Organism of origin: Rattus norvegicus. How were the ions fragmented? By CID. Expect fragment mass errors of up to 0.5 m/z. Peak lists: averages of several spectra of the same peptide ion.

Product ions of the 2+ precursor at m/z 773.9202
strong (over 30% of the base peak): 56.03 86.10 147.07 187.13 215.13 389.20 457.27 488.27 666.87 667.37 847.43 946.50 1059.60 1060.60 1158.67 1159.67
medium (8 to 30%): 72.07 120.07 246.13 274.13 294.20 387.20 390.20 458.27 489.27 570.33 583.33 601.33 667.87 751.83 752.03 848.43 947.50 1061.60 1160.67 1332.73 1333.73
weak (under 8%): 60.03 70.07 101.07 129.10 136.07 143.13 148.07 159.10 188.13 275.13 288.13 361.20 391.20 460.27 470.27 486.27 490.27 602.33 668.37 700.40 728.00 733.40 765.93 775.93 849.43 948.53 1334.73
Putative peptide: ITM[Oxidation]M[Oxidation]SRPPVLLEK
Probability correct: 85%
Competing matches: ITM[Oxidation]M[Oxidation]SRPPLVLEK (10%)
Molecular formula: C67H119N17O20S2 | Theoretical neutral mass: 1545.8259 Da | Source protein: Protein wntless homolog (Wls, Q6P689) | Position in protein: 256-268 | Stretches of unproven order: I1-T2, M3-P7, V9-L10, L11-E12
Fragment matches under the best match: {"y1": 147.07, "y3": 389.20, "a2": 187.13, "y11++": 666.87, "b10": 1158.67, "b8": 946.50, "b2": 215.13, "b10 iso1": 1159.67, "b8 iso1": 947.50, "y11": 1332.73, "y11 iso1": 1333.73, "y5": 601.33, "V immonium": 72.07, "y3 iso1": 390.20, "y5-H2O": 583.33, "P immonium": 70.07, "b7": 849.43, "y1-H2O": 129.10, "y5 iso1": 602.33}